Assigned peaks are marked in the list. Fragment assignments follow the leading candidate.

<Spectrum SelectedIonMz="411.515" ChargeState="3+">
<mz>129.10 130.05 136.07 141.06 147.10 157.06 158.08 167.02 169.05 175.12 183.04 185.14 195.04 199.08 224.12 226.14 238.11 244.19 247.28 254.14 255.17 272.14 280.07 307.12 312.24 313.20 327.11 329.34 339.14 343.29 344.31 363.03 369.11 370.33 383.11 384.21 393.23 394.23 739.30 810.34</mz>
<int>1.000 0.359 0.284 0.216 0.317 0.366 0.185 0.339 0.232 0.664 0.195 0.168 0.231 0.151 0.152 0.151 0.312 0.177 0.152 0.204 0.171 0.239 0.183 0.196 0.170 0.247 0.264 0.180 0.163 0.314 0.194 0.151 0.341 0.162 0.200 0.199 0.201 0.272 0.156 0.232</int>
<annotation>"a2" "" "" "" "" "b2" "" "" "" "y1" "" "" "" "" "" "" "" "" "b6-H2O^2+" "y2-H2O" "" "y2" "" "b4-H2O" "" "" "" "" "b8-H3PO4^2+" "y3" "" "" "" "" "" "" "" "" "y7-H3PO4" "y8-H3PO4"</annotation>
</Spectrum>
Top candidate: GVAPADS[+79.9663]PDAPR (99%)
Elemental formula: C48H78N15O21P
Share of listed intensity explained: 37%
Bond coverage: 4 of 11
Source protein: Ankyrin repeat and IBR domain-containing protein 1 (Ankib1, Q6ZPS6)
Location: 732-743
Neutral mass: 1231.523 Da
Stretches of unproven order: G1-V2, A3-D9

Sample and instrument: Derived from Mus musculus. Tandem mass spectra were obtained on Orbitrap Fusion Lumos. Fragment m/z values are accurate only to about 0.5.